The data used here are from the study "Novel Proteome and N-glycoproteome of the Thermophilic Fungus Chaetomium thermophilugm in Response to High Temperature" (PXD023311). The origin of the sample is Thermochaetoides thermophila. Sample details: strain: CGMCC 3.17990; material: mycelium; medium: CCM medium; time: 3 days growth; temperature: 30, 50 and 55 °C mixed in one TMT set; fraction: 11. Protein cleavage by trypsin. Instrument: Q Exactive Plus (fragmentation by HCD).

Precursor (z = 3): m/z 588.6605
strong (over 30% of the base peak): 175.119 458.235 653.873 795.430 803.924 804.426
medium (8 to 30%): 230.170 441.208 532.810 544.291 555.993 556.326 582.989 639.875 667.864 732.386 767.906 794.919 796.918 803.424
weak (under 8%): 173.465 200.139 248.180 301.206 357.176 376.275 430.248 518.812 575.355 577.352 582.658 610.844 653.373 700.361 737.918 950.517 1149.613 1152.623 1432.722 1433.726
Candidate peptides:
- (tmt)-AENYK(tmt)IEPADR: secure, 99%
Elemental formula: C72[13C]8H128N18[15N]2O24
Monoisotopic mass: 1762.9619 Da
Precursor mass error: -1.3 ppm
Matched intensity: 51%
Taxon: Chaetomium thermophilum
Precursor neutral mass: 1762.960 Da
Stretches of unproven order: Y4-K5, I6-E7, P8-A9
Peaks accounted for:
* 175.12 = y1
* 458.24 = y4
* 700.36 = y6
* 610.84 = y8(2+)
* 667.86 = y9(2+)
* 732.39 = y10(2+)
* 301.21 = b1
* 430.25 = b2
* 544.29 = b3
* 532.81 = b5(2+)
* 653.87 = b7(2+)
* 737.92 = b9(2+)
* 795.43 = b10(2+)
* 441.21 = y4-17
* 582.66 = precursor-18(3+)
* 582.99 = precursor-17(3+)
* 230.17 = tag ion